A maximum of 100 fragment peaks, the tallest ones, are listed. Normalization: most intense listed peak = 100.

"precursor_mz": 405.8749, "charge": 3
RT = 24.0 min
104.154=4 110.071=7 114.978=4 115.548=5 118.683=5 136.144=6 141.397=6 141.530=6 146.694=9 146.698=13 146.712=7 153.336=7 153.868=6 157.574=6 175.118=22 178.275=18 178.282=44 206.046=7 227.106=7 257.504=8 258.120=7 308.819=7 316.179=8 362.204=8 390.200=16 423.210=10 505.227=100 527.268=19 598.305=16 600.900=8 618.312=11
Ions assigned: 175.118 = y1 +R | 527.268 = y4 +SQH | 598.305 = y5 +A | 390.200 = b1 +(+229.16)-C(+57.02) | 505.227 = b2 +D | 618.312 = b3 +I | 423.210 = y3-NH3 | 362.204 = a1 | 110.071 = imm H
Suggested sequence: (+229.16)-C(+57.02)DIASQHR
Confidence: high
Could also be: none in contention
Calculated mass: 1214.6029 Da
Precursor error: -0.0 ppm
Explained intensity: 51%
Backbone bonds with an ion: 5 of 7
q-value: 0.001
Order taken from the database: S5-H7

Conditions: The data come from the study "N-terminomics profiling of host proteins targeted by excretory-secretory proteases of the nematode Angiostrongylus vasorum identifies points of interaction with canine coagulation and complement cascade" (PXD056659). Species in the dataset: Canis lupus familiaris and Angiostrongylus vasorum. Recorded for this sample: material: serum; health: healthy; tmt channels: Angiostrongylus vasorum ESP-treated and PBS control, 5 dogs each; extract: post-polymer N-terminal peptides (TAILS). Proteins were subjected to digestion with trypsin. Measured on Orbitrap Fusion Lumos (HCD).